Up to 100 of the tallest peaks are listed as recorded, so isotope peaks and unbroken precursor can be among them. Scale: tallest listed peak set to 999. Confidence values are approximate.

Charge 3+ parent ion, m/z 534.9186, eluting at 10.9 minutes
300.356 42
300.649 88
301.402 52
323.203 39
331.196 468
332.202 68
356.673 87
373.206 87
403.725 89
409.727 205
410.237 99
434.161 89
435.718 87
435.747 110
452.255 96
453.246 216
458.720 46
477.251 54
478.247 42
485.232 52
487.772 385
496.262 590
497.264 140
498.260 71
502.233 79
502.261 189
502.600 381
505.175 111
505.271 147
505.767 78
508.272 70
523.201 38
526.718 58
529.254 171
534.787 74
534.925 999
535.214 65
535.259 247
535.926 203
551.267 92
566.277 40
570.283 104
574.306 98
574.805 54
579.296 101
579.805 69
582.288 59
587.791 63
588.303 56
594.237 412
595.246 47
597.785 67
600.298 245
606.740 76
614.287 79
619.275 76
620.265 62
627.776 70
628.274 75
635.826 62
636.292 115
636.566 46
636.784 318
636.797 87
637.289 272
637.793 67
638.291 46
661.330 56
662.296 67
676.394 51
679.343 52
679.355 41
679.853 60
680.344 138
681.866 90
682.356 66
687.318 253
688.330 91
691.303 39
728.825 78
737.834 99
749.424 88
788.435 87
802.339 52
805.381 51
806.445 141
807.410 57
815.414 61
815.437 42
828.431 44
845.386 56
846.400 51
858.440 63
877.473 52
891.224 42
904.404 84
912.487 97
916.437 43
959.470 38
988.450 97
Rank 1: AANRT(ph)PPKSPGDPSK
Est. probability: 99%
Also possible: none found
Modified residues: phosphorylation on T5
Elemental formula: C64H108N21O25P
Calculated mass: 1601.7563 Da
Bond coverage: 7 of 14
Taxon: Homo sapiens
Measured neutral mass: 1601.734 Da
Stretches of unproven order: A1-T5, P10-D12, P13-S14
What each peak is: 300.649 y6^2; 331.196 y3; 332.202 y3 M+1; 409.727 b8-H3PO4^2; 410.237 internal-PPKS; 453.246 b9-H3PO4^2; 458.720 b8^2; 485.232 y5-H2O; 496.262 b5-H3PO4; 497.264 b5-H3PO4 M+1; 502.233 b9^2; 502.261 precursor-H3PO4^3; 505.271 y10^2; 523.201 internal-ANRT(ph); 529.254 precursor-NH3^3; 534.925 precursor^3; 535.259 precursor^3 M+1; 570.283 b11-H2O^2; 582.288 y6-H2O; 587.791 b12-H3PO4^2; 594.237 b5; 595.246 b5 M+1; 600.298 y6; 627.776 b12-H2O^2; 628.274 b12-NH3^2; 636.784 b12^2; 637.289 b12^2 M+1; 637.793 b12^2 M+2; 638.291 b12^2 M+3; 679.853 b14-H3PO4^2; 681.866 y13-H3PO4^2; 687.318 y7; 691.303 b6; 728.825 b14^2; 815.437 y8; 912.487 y9; 916.437 b8

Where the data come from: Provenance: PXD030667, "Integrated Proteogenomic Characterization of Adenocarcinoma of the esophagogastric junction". Organism(s): Homo sapiens. Proteins were digested with trypsin. The peptides were measured on autoflex.